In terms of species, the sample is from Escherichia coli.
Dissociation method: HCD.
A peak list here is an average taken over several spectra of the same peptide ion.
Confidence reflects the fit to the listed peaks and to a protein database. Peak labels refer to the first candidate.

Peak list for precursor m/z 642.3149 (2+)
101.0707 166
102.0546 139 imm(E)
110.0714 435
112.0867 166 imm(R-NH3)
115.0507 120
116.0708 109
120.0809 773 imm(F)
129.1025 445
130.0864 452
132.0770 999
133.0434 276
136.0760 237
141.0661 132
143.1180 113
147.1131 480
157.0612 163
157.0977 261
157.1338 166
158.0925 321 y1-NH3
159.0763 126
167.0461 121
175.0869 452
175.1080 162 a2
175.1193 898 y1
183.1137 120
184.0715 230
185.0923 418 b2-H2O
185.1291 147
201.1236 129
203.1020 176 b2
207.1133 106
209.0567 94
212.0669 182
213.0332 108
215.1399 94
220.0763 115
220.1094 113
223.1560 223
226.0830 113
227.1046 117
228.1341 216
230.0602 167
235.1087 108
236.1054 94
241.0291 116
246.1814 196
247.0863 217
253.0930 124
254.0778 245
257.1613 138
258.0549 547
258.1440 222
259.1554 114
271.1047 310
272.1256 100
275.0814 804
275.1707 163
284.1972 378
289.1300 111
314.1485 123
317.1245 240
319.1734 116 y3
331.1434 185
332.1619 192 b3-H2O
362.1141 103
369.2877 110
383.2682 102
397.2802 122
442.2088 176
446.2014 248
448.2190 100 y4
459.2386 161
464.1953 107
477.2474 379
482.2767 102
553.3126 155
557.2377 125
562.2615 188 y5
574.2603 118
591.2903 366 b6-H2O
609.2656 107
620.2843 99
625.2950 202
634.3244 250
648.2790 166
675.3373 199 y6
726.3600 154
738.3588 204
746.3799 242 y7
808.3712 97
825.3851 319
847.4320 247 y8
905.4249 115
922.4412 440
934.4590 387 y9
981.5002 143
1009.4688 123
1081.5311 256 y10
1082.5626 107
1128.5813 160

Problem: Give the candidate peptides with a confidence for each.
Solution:
1. TTFSTALNESGR (confidence 99%)

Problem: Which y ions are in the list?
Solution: y1, y3, y4, y5, y6, y7, y8, y9 and y10.

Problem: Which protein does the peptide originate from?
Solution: Prophage integrase IntZ (intZ, P76542), residues 336 to 347.